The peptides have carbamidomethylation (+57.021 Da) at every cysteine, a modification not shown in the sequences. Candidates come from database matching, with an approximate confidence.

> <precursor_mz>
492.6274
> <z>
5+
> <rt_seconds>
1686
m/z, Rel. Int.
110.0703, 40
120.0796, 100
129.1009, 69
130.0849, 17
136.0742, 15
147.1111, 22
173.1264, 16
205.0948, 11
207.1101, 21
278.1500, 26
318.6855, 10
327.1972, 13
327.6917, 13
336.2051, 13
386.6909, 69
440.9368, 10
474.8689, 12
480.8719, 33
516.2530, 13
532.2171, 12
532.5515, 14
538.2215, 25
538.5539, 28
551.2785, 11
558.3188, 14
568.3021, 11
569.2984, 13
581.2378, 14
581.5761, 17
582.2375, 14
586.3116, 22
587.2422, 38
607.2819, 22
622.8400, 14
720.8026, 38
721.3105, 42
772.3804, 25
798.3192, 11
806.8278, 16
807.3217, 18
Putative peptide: LKEQSIFGDHRDEEEETHMK as its M+1 isotope 90%
Calculated mass: 2457.1231 Da | Share of listed intensity explained: 61% | Protein match: Drebrin (DBN1, Q16643) | Location: 251-270 | Protein's organism: Homo sapiens | Precursor neutral mass: 2458.101 Da (M+1 peak) | Residues whose order the peaks leave open: L1-S5, G8-D9, H10-E16, T17-H18
Peak annotations: y1 147.11, y2 278.15, y4 516.25, y11(2+) 720.80, y11(3+) 480.87, y13(2+) 806.83, y13(3+) 538.22, y14(3+) 587.24, b5 586.31, y1-H2O 129.10, y1-NH3 130.08, y13-NH3(2+) 798.32, b5-H2O 568.30, a5 558.32, internal-FG 205.09, immonium H 110.07, immonium F 120.08, y13(3+)+i 538.55, y11(2+)+i 721.31

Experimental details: The sample is from Homo sapiens. enzyme=trypsin. Precursor fragmentation: HCD.